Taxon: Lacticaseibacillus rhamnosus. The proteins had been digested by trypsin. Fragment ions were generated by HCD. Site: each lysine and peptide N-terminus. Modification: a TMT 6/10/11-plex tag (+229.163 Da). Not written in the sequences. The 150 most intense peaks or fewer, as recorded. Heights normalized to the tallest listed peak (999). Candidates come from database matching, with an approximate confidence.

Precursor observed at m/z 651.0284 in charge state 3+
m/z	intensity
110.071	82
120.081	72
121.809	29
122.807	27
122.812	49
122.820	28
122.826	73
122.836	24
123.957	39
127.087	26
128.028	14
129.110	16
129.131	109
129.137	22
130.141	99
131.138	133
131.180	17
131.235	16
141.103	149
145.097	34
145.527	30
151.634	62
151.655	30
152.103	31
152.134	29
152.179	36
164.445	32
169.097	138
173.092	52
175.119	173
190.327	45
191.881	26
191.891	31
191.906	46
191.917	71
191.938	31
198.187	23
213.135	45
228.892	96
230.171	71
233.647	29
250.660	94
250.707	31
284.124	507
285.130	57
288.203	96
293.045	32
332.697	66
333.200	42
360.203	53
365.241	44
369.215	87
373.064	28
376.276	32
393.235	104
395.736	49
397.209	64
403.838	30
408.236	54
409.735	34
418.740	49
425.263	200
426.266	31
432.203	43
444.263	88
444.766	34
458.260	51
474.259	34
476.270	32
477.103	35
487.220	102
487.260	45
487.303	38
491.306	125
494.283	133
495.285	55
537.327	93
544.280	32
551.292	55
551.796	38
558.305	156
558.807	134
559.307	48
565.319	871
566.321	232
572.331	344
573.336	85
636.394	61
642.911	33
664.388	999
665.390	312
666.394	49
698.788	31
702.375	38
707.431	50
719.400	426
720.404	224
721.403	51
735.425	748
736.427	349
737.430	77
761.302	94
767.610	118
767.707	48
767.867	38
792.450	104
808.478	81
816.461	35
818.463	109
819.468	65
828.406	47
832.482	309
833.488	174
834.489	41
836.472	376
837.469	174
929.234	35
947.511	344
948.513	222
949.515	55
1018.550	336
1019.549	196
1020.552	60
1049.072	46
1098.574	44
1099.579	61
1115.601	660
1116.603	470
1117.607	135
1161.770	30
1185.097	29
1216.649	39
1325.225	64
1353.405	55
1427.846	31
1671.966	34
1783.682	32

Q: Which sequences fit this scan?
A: YTAVATPADLFFHIR (confident, 99%)

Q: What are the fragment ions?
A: 110.071 is Imm-H, 120.081 is Imm-F, 129.131 is reporter ion, 129.137 is reporter ion, 130.141 is reporter ion, 131.138 is reporter ion, 141.103 is internal-PA-CO, 145.097 is internal-TA-CO, 169.097 is internal-PA, 173.092 is internal-TA, 175.119 is y1, 213.135 is y3(2+), 230.171 is whole tag, 284.124 is internal-PAD, 285.130 is internal-PAD isotope, 288.203 is y2, 360.203 is y5(2+), 365.241 is a1, 369.215 is internal-VATP, 393.235 is b1, 397.209 is internal-PADL, 408.236 is y3-NH3, 425.263 is y3, 426.266 is y3 isotope, 432.203 is internal-FFH, 474.259 is y7(2+), 476.270 is b2-H2O, 494.283 is b2, 495.285 is b2 isotope, 537.327 is a3, 544.280 is internal-PADLF, 558.305 is y9(2+), 558.807 is y9(2+) isotope, 559.307 is y9(2+) 2nd isotope, 565.319 is b3, 566.321 is b3 isotope, 572.331 is y4, 573.336 is y4 isotope, 636.394 is a4, 664.388 is b4, 665.390 is b4 isotope, 666.394 is b4 2nd isotope, 702.375 is y5-NH3, 707.431 is a5, 719.400 is y5, 720.404 is y5 isotope, 721.403 is y5 2nd isotope, 735.425 is b5, 736.427 is b5 isotope, 737.430 is b5 2nd isotope, 808.478 is a6, 818.463 is b6-H2O, 819.468 is b6-H2O isotope, 832.482 is y6, 833.488 is y6 isotope, 834.489 is y6 2nd isotope, 836.472 is b6, 837.469 is b6 isotope, 947.511 is y7, 948.513 is y7 isotope, 949.515 is y7 2nd isotope, 1018.550 is y8, 1019.549 is y8 isotope, 1020.552 is y8 2nd isotope, 1098.574 is y9-NH3, 1099.579 is y9-NH3 isotope, 1115.601 is y9, 1116.603 is y9 isotope, 1117.607 is y9 2nd isotope, 1216.649 is y10

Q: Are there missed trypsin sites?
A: No.

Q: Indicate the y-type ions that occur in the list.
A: y1, y2, y3, y4, y5, y6, y7, y8, y9 and y10.